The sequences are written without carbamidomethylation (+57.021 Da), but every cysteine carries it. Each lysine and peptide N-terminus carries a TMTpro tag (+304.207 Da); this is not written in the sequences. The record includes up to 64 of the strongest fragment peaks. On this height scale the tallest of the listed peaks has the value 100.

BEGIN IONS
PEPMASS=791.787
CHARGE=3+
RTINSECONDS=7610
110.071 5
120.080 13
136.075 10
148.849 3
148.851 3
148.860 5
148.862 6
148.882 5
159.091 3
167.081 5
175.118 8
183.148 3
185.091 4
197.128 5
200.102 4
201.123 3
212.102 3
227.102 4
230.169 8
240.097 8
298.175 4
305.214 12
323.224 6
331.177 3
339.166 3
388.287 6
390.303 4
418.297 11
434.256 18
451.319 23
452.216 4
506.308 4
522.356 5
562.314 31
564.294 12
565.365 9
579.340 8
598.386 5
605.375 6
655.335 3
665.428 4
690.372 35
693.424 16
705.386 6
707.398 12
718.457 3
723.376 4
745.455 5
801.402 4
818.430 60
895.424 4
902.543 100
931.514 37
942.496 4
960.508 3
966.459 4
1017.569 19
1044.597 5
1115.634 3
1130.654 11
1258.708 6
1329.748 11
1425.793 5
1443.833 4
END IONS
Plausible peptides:
1. EQQQLLAQLDPSLVAFLR (almost certain)
Modifications: only the fixed ones
Elemental formula: C101[13C]7H178N26[15N]2O31
Matched intensity: 63%
Cleavages seen: 14 of 17
Organism: Mus musculus
Residues whose order the peaks leave open: P11-S12, A15-L17
Annotation:
120.080 imm(F)
167.081 int(PS-H2O)
175.118 y1
185.091 int(PS)
200.102 int(AQ)
201.123 int(SL)
298.175 int(PSL)
305.214 intact tag
434.256 b1
506.308 y4
562.314 b2
605.375 y5
690.372 b3
718.457 y6
801.402 b4-NH3
818.430 b4
902.543 y8
931.514 b5
1017.569 y9
1044.597 b6
1115.634 b7
1130.654 y10
1258.708 y11
1329.748 y12
1425.793 y13-NH3

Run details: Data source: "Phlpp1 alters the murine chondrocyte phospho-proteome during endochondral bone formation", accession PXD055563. The sample under study is from Mus musculus. Conditions of this sample: material: chondrocytes; extract: total protein (unenriched); fraction: 09. Peptides were produced with trypsin as the protease. MS instrument: Orbitrap Fusion Lumos.